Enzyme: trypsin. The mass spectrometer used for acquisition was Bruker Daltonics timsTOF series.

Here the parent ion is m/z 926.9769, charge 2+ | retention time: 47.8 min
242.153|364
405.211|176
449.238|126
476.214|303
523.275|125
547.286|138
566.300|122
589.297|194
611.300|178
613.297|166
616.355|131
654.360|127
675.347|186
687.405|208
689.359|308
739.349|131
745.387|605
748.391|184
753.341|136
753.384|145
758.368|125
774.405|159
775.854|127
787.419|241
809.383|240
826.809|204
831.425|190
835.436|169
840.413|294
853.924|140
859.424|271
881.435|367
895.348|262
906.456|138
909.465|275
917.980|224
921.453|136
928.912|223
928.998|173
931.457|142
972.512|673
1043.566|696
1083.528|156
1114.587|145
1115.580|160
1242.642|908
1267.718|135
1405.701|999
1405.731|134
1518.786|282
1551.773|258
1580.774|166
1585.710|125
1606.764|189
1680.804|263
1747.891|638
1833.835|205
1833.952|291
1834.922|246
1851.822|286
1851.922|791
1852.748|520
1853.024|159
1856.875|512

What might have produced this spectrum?
IFAEQGVNIAAQYLQTS - confident, 99%

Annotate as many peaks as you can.
611.30 y5
739.35 y6
881.44 y8
589.30 b5
745.39 b7
859.42 b8
972.51 b9
1043.57 b10
1114.59 b11
1242.64 b12
1405.70 b13
1518.79 b14
1747.89 b16
917.98 p-H2O 2+
405.21 internal-QYL
476.21 internal-FAEQ

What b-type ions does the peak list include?
b5, b7, b8, b9, b10, b11, b12, b13, b14 and b16.

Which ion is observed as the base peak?
That's b13 at m/z 1405.701, in other words the first 13 residues (IFAEQGVNIAAQY), charge 1+.

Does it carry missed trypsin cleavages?
Count: 0.

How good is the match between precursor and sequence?
Since the calculated m/z is 926.9756, the error works out to +1.4 ppm.